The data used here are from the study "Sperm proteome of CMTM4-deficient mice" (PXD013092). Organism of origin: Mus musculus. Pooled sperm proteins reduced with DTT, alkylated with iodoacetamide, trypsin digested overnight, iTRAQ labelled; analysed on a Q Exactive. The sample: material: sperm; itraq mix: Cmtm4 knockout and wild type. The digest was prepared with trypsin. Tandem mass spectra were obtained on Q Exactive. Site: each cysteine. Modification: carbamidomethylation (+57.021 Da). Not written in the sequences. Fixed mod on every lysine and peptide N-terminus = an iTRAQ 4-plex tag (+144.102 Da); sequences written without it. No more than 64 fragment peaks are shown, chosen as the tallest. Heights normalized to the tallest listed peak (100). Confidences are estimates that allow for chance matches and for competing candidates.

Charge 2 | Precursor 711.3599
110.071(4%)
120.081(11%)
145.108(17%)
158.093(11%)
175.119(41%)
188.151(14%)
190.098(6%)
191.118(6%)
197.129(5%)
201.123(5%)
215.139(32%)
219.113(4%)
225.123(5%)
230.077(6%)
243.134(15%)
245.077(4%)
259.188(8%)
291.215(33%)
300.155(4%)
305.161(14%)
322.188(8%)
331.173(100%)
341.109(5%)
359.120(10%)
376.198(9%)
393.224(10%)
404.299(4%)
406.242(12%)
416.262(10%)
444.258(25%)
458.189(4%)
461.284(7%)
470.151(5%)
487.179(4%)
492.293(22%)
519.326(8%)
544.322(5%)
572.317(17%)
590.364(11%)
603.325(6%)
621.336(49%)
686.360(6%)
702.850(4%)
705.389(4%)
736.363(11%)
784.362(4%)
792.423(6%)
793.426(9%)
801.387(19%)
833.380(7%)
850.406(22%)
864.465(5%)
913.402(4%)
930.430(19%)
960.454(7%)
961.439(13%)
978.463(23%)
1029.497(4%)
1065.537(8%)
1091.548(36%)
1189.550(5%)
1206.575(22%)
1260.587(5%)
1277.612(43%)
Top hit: ADLQNDEVAFR
Estimated probability: 0.99
PTMs: only the fixed ones
Calculated monoisotopic mass: 1420.7068 Da
Share of listed intensity explained: 72%
Bonds covered: 10 of 10
Neutral mass: 1420.705 Da
Residues whose order the peaks leave open: none
Fragment ions: imm(F) = 120.081, tag ion = 145.108, y(1)-NH3 = 158.093, y(1) = 175.119, a(1) = 188.151, AF-CO internal = 191.118, AF internal = 219.113, ND internal = 230.077, DE internal = 245.077, EVA internal = 300.155, y(2)-NH3 = 305.161, y(2) = 322.188, b(2) = 331.173, NDE-H2O internal = 341.109, NDE internal = 359.120, y(3)-NH3 = 376.198, y(3) = 393.224, a(3) = 416.262, b(3) = 444.258, NDEV internal = 458.189, QNDE internal = 487.179, y(4) = 492.293, a(4) = 544.322, b(4) = 572.317, y(5)-H2O = 603.325, y(5) = 621.336, b(5) = 686.360, parent-NH3^2 = 702.850, y(6) = 736.363, b(6)-NH3 = 784.362, b(6) = 801.387, y(7)-NH3 = 833.380, y(7) = 850.406, b(7)-NH3 = 913.402, b(7) = 930.430, y(8)-H2O = 960.454, y(8)-NH3 = 961.439, y(8) = 978.463, b(8) = 1029.497, y(9) = 1091.548, y(10)-NH3 = 1189.550, y(10) = 1206.575